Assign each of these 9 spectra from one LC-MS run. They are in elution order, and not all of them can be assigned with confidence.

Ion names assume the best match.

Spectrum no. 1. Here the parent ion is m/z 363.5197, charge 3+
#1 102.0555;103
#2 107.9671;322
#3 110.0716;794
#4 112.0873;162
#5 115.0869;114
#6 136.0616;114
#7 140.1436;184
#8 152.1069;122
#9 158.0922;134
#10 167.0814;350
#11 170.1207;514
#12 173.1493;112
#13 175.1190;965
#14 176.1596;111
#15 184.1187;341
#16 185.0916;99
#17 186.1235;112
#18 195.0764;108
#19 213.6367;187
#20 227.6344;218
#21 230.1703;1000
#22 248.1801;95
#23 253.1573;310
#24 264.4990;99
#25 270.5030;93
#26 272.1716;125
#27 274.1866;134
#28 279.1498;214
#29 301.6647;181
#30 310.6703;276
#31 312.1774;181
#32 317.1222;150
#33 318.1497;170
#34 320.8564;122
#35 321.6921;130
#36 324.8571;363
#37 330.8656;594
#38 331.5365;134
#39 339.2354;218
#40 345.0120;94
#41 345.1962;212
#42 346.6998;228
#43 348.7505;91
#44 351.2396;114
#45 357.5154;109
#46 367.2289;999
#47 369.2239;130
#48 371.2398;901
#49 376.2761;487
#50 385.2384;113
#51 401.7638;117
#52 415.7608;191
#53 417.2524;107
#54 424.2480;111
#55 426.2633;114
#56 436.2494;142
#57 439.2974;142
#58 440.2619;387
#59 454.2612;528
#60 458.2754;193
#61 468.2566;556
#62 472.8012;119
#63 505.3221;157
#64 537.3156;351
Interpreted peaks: 110.0716 (immonium H); 112.0873 (immonium R-NH3); 158.0922 (y1-NH3+); 167.0814 (internal SP-H2O); 175.1190 (y1+); 184.1187 (b1++); 185.0916 (internal SP); 186.1235 (y3++); 227.6344 (b2++); 230.1703 (whole tag); 274.1866 (y2+); 310.6703 (b4-H3PO4++); 318.1497 (y5++); 339.2354 (a1+); 357.5154 (precursor-H2O+++); 367.2289 (b1+); 371.2398 (y3+); 426.2633 (a2+); 436.2494 (b2-H2O+); 440.2619 (y4-H3PO4+); 454.2612 (b2+); 537.3156 (y5-H3PO4+)
ID: [TMT6plex]-HSPS[Phospho]PVR
Confidence: 0.99
Alternatives: -
Bond coverage: 5 of 6
Protein match: Titin (Ttn, A2ASS6)
Order not shown by the fragments: P3-S4

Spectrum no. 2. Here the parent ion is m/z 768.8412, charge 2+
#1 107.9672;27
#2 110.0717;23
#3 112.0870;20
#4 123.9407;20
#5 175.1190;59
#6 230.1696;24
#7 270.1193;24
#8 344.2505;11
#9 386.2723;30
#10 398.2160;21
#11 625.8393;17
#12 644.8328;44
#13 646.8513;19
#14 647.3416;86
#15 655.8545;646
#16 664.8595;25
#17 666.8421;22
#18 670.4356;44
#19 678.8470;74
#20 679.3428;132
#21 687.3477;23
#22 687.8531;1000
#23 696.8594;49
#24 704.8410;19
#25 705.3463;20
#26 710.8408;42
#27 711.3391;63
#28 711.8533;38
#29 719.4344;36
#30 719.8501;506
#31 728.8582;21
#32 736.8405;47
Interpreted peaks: 112.0870 (immonium R-NH3); 175.1190 (y1+); 230.1696 (whole tag); 386.2723 (b1+); 719.8501 (precursor-H3PO4++); 736.8405 (precursor-CH4SO++)
ID: [TMT6plex]-RVS[Phospho]EM[Oxidation]EM[Oxidation]ASR
Confidence: 0.40
Alternatives: [TMT6plex]-RVSEM[Oxidation]EM[Oxidation]AS[Phospho]R 0.20; something unlisted 0.40

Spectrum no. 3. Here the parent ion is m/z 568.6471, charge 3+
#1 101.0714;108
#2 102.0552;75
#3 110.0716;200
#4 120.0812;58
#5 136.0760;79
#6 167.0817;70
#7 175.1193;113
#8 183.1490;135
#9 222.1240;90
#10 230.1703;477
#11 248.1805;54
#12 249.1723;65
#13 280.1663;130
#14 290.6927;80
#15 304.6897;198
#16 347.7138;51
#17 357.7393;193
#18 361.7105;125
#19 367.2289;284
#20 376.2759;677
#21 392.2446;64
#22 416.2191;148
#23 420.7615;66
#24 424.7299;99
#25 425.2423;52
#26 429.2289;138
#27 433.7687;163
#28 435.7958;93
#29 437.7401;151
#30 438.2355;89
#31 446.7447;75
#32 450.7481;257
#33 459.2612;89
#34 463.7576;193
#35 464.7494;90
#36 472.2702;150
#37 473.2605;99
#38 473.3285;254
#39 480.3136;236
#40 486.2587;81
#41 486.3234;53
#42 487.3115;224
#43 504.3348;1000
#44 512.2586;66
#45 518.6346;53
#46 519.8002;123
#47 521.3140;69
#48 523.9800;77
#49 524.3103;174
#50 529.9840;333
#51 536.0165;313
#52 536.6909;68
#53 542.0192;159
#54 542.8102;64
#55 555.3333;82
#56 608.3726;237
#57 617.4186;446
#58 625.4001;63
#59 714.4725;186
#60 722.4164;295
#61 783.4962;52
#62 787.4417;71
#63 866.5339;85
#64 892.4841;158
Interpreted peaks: 101.0714 (immonium Q); 110.0716 (immonium H); 230.1703 (whole tag); 304.6897 (b3++); 357.7393 (y4++); 361.7105 (b4++); 367.2289 (b1+); 376.2759 (y1+); 446.7447 (b6-H3PO4++); 480.3136 (b2+); 486.3234 (y2-H2O+); 487.3115 (y2-NH3+); 504.3348 (y2+); 608.3726 (b3+); 617.4186 (y3+); 714.4725 (y4+); 722.4164 (b4+); 783.4962 (y5-H3PO4+); 892.4841 (b6-H3PO4+)
ID: [TMT6plex]-HLQNTS[Phospho]PLQK[TMT6plex]
Confidence: 0.95
Alternatives: -
Bond coverage: 8 of 9
Protein match: Protein TASOR 2 (Tasor2, Q5DTT3)
Order not shown by the fragments: T5-S6

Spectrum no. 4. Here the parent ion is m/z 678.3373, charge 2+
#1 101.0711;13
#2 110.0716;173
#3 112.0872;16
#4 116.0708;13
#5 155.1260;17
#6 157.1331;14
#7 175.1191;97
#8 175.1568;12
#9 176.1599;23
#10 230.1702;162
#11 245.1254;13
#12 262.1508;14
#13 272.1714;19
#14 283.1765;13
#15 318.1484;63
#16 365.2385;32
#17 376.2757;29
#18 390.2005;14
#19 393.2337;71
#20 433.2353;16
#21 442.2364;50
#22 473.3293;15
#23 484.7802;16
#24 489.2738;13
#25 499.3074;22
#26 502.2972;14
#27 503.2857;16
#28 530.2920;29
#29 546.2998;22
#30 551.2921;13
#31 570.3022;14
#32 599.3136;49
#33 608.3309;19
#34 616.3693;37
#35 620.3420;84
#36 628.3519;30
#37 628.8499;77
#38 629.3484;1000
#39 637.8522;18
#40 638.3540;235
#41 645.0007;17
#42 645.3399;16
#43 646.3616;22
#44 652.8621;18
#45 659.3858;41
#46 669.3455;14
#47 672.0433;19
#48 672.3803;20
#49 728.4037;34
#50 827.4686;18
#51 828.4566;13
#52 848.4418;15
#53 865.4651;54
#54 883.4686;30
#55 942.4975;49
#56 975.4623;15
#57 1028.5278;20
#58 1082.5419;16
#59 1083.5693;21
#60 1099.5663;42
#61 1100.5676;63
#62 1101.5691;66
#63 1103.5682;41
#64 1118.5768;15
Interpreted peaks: 110.0716 (immonium H); 112.0872 (immonium R-NH3); 175.1191 (y1+); 230.1702 (whole tag); 245.1254 (y2-NH3+); 262.1508 (y2+); 365.2385 (a1+); 393.2337 (b1+); 433.2353 (y8-H3PO4++); 442.2364 (b6-H3PO4++); 489.2738 (y4+); 502.2972 (a2+); 530.2920 (b2+); 546.2998 (y5+); 599.3136 (b3-H3PO4+); 629.3484 (precursor-H3PO4++); 659.3858 (y6+); 728.4037 (y7-H3PO4+); 865.4651 (y8-H3PO4+); 883.4686 (b6-H3PO4+); 1083.5693 (b8-H3PO4+)
ID: [TMT6plex]-YHS[Phospho]LGNISR
Confidence: 0.99
Alternatives: -
Bond coverage: 7 of 8
Protein match: Dystrophia myotonica WD repeat-containing protein (Dmwd, Q08274)
Order not shown by the fragments: N6-I7

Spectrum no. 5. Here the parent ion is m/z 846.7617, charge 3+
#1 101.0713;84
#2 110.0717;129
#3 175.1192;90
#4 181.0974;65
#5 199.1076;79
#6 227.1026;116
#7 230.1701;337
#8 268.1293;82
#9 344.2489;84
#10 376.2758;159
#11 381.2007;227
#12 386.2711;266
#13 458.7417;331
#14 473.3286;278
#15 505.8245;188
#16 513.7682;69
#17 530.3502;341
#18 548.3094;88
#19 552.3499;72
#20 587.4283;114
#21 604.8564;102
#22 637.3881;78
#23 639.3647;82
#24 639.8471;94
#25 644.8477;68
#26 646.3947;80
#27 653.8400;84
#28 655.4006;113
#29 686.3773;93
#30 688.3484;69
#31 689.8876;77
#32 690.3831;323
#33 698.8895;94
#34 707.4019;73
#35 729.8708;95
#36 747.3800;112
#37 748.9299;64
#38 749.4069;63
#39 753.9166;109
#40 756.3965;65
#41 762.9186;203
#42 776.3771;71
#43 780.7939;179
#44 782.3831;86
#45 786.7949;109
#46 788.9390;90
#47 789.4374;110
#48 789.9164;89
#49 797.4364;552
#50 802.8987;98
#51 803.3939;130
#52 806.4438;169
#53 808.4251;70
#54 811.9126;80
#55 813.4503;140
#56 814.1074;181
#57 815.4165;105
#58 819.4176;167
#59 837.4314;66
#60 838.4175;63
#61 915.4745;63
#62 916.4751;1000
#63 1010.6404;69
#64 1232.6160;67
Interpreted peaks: 101.0713 (immonium Q); 199.1076 (internal PE-CO); 227.1026 (internal PE); 230.1701 (whole tag); 376.2758 (y1+); 386.2711 (b1+); 458.7417 (y6++); 473.3286 (y2+); 513.7682 (y7-H2O++); 530.3502 (y3+); 548.3094 (b9-H3PO4++); 552.3499 (b3-H2O+); 604.8564 (b10-H3PO4++); 653.8400 (b10++); 688.3484 (b11-H2O++); 690.3831 (y4+); 698.8895 (b12-H3PO4++); 762.9186 (b13-H3PO4++); 802.8987 (b13-H2O++); 803.3939 (b13-NH3++); 811.9126 (b13++); 814.1074 (precursor-H3PO4+++); 819.4176 (y5+); 916.4751 (y6+); 1232.6160 (y9+)
ID: [TMT6plex]-RPSVTQGT[Phospho]GLSTQPEC[Carbamidomethyl]GPK[TMT6plex]
Confidence: 0.55
Alternatives: [TMT6plex]-RPS[Phospho]VTQGTGLSTQPEC[Carbamidomethyl]GPK[TMT6plex] 0.20; [TMT6plex]-RPSVT[Phospho]QGTGLSTQPEC[Carbamidomethyl]GPK[TMT6plex] 0.20
Protein match: Non-lysosomal glucosylceramidase (Gba2, Q69ZF3)

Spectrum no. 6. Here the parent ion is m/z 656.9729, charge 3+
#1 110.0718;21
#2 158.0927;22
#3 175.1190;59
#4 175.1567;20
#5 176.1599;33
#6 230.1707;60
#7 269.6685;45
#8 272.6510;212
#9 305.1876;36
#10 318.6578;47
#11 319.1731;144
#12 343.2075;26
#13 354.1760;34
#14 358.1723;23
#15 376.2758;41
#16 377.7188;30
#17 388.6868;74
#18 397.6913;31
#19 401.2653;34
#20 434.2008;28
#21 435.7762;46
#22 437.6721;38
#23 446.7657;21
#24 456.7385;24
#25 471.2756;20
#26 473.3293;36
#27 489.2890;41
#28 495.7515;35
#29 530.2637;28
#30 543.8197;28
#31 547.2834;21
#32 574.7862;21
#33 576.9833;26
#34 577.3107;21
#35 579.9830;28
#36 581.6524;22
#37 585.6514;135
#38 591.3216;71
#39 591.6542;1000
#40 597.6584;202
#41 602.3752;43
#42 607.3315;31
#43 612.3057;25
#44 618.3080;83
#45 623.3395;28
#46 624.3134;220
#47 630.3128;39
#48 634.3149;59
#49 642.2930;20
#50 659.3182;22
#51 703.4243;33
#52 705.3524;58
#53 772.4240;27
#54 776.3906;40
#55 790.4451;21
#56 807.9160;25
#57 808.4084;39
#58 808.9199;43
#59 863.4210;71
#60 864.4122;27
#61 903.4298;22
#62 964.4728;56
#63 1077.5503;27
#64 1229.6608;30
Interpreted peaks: 158.0927 (y1-NH3+); 175.1190 (y1+); 230.1707 (whole tag); 318.6578 (b3-H3PO4++); 319.1731 (y3+); 354.1760 (b4-H3PO4++); 397.6913 (b5-H3PO4++); 434.2008 (y4+); 437.6721 (b5-H2O++); 547.2834 (y5+); 624.3134 (precursor-H3PO4+++); 634.3149 (y6+); 705.3524 (y7+); 776.3906 (y8+); 863.4210 (y9+); 964.4728 (y10+); 1077.5503 (y11+)
ID: [TMT6plex]-S[Phospho]RT[Phospho]ASLTSAASIDGSR
Confidence: 0.95
Alternatives: -
Bond coverage: 10 of 15
Protein match: Protein NDRG2 (Ndrg2, Q9QYG0)
Order not shown by the fragments: S1-S5, G14-S15

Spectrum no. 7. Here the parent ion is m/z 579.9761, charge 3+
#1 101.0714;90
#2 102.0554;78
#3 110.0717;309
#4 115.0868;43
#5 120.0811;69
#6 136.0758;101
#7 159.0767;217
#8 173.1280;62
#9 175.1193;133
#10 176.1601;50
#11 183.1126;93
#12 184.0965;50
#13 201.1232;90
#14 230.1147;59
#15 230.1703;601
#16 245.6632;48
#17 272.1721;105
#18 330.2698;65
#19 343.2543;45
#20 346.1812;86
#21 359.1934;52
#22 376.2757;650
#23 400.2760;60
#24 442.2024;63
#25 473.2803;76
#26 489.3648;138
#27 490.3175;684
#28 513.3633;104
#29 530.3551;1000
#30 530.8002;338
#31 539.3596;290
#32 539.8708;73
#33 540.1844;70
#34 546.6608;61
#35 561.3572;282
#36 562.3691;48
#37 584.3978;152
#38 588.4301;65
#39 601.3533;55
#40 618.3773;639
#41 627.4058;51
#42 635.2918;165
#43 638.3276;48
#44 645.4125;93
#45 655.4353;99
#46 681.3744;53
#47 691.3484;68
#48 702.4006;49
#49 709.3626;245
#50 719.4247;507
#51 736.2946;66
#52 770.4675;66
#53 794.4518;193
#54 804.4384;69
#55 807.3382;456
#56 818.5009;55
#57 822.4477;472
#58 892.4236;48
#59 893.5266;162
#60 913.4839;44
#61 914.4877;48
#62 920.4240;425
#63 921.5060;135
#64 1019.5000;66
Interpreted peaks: 159.0767 (internal TG); 173.1280 (internal VT-CO); 183.1126 (internal VT-H2O); 201.1232 (internal VT); 230.1147 (internal TGA); 230.1703 (whole tag); 245.6632 (y2++); 376.2757 (y1+); 442.2024 (b4-H3PO4+); 490.3175 (y2+); 540.1844 (b4+); 561.3572 (y3+); 601.3533 (y4-NH3+); 618.3773 (y4+); 638.3276 (b6-H3PO4+); 702.4006 (y5-NH3+); 709.3626 (b7-H3PO4+); 719.4247 (y5+); 736.2946 (b6+); 807.3382 (b7+); 818.5009 (y6+); 822.4477 (b8-H3PO4+); 892.4236 (a8+); 920.4240 (b8+); 921.5060 (b9-H3PO4+); 1019.5000 (b9+)
ID: [Acetyl]-S[Phospho]SSRPVALVTGANK[TMT6plex]
Confidence: 0.35
Alternatives: [Acetyl]-SSS[Phospho]RPVALVTGANK[TMT6plex] 0.30; [Acetyl]-SS[Phospho]SRPVALVTGANK[TMT6plex] 0.30
Protein match: Carbonyl reductase [NADPH] 1 (Cbr1, P48758)

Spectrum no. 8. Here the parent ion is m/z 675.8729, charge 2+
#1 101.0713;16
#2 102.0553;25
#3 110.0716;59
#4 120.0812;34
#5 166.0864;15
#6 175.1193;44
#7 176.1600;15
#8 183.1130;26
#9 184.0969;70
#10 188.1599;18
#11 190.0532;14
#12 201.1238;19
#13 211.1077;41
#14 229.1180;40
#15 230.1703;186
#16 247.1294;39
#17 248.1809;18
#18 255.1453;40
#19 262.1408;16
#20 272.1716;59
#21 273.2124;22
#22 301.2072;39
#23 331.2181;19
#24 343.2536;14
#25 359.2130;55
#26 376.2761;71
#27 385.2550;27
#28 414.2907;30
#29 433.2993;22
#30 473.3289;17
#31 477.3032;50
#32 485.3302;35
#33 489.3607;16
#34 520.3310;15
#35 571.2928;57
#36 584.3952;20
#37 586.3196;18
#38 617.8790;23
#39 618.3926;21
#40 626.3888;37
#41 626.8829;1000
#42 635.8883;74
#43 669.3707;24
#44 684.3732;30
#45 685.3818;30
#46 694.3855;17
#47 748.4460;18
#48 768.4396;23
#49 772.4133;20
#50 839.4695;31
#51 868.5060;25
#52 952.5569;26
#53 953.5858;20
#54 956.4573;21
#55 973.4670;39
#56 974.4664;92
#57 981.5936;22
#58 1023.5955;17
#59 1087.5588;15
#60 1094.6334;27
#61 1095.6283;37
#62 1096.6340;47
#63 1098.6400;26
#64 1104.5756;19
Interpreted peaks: 175.1193 (y1+); 230.1703 (whole tag); 255.1453 (y2-NH3+); 272.1716 (y2+); 273.2124 (a1+); 301.2072 (b1+); 385.2550 (y3+); 414.2907 (b2+); 485.3302 (b3+); 584.3952 (b4+); 626.8829 (precursor-H3PO4++); 669.3707 (y7-H3PO4+); 768.4396 (y8-H3PO4+); 839.4695 (y9-H3PO4+); 868.5060 (b8-H3PO4+); 952.5569 (y10-H3PO4+); 981.5936 (b9-H3PO4+)
ID: [TMT6plex]-ALAVS[Phospho]GGTLPR
Confidence: 0.75
Alternatives: [TMT6plex]-ALAVSGGT[Phospho]LPR 0.25
Protein match: General receptor for phosphoinositides 1-associated scaffold protein (Tamalin, Q9JJA9)

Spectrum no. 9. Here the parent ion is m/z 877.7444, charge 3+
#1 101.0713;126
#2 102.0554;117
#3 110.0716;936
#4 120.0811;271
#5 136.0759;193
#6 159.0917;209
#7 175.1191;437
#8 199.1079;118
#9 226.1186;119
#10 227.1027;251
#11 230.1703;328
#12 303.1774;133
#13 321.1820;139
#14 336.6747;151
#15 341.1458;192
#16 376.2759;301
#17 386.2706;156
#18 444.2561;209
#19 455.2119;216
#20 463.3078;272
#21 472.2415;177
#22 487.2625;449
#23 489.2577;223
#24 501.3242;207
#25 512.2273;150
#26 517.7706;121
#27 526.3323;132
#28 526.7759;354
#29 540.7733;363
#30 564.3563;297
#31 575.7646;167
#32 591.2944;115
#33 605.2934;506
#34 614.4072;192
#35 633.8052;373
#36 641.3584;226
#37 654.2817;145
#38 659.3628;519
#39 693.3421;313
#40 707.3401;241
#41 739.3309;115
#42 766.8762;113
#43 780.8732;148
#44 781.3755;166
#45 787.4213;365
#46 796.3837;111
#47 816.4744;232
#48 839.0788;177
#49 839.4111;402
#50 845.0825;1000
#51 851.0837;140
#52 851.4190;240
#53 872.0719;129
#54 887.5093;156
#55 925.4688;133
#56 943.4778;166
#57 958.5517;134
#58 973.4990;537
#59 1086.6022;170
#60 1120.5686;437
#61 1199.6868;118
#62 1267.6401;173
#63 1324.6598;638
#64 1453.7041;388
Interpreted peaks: 101.0713 (immonium Q); 102.0554 (immonium E); 110.0716 (immonium H); 120.0811 (immonium F); 159.0917 (immonium W); 175.1191 (y1+); 230.1703 (whole tag); 303.1774 (y2+); 321.1820 (b4-H3PO4++); 386.2706 (b1+); 472.2415 (b7-H3PO4++); 489.2577 (y3+); 512.2273 (b7-H2O++); 526.3323 (b3-H3PO4+); 540.7733 (b8-H3PO4++); 605.2934 (b9-H3PO4++); 633.8052 (b10-H3PO4++); 641.3584 (b4-H3PO4+); 654.2817 (b9++); 659.3628 (y5+); 707.3401 (b11-H3PO4++); 739.3309 (b4+); 780.8732 (b12-H3PO4++); 781.3755 (b12-H3PO4++ iso1); 787.4213 (y6+); 845.0825 (precursor-H3PO4+++); 872.0719 (precursor-NH3+++); 943.4778 (b7-H3PO4+); 973.4990 (y7+); 1120.5686 (y8+); 1267.6401 (y9+); 1324.6598 (y10+); 1453.7041 (y11+)
ID: [TMT6plex]-RAS[Phospho]DSNTHEGFFWQGLWQR
Confidence: 0.99
Alternatives: -
Bond coverage: 12 of 18
Protein match: F-box only protein 6 (Fbxo6, Q9QZN4)
Order not shown by the fragments: A2-D4, S5-H8, G15-L16

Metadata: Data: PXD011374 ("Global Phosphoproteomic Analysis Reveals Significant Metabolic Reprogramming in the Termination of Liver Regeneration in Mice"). Sample source (organism): Mus musculus. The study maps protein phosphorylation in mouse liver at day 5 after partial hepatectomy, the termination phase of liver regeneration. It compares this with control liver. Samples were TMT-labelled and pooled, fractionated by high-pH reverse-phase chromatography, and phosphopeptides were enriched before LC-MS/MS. Sample details: material: liver; extract: phosphopeptides (IMAC enrichment). Enzymatic digestion was performed using trypsin. The spectra come from Q Exactive Plus, and fragmentation was by HCD.